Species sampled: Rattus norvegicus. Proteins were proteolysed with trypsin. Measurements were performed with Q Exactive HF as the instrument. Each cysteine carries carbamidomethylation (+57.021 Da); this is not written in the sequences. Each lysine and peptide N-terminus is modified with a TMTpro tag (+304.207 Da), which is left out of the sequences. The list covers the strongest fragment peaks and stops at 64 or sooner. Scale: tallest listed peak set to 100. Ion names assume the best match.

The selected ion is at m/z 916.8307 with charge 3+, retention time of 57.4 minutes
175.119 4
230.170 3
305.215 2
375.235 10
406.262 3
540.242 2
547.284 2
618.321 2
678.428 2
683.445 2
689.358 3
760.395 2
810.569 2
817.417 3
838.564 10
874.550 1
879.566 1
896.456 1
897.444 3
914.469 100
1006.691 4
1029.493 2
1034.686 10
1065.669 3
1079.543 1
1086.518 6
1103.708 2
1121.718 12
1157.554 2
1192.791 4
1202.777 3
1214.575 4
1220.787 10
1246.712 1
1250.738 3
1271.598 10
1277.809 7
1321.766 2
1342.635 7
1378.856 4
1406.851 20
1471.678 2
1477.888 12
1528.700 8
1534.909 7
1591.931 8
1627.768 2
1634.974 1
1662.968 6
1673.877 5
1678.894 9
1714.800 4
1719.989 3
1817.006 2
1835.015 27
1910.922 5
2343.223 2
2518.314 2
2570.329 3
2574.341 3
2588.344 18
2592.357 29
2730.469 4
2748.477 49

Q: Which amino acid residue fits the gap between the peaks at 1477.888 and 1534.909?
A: A residue mass of 57.021, that of glycine (G), matches the observed gap of 57.021.

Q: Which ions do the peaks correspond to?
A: 175.119 = y1, 305.215 = whole tag, 375.235 = y3, 406.262 = b1, 547.284 = y5, 618.321 = y6, 689.358 = y7, 760.395 = y8, 810.569 = a2, 817.417 = y9, 838.564 = b2, 896.456 = y10-H2O, 897.444 = y10-NH3, 914.469 = y10, 1006.691 = a4, 1029.493 = y11, 1034.686 = b4, 1086.518 = y12, 1103.708 = b5-H2O, 1121.718 = b5, 1157.554 = y13, 1192.791 = a6, 1202.777 = b6-H2O, 1214.575 = y14, 1220.787 = b6, 1271.598 = y15, 1277.809 = b7, 1342.635 = y16, 1378.856 = a8, 1406.851 = b8, 1471.678 = y17, 1477.888 = b9, 1528.700 = y18, 1534.909 = b10, 1591.931 = b11, 1627.768 = y19, 1634.974 = a12, 1662.968 = b12, 1714.800 = y20, 1719.989 = b13, 1817.006 = b14-H2O, 1835.015 = b14, 1910.922 = y22, 2343.223 = y23, 2748.477 = precursor

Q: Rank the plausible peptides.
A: TKPVSVGEAGGAGDPGAAAGDSLR (confident)

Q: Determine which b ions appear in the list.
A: b1, b2, b4, b5, b6, b7, b8, b9, b10, b11, b12, b13 and b14.

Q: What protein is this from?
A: Nonsense-mediated mRNA decay factor SMG8 (Smg8, D3ZQ80), residues 94 to 117.

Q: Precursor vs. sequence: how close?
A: Error in ppm: +0.1 (calculated m/z 916.8306).

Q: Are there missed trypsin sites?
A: Missed sites: 0.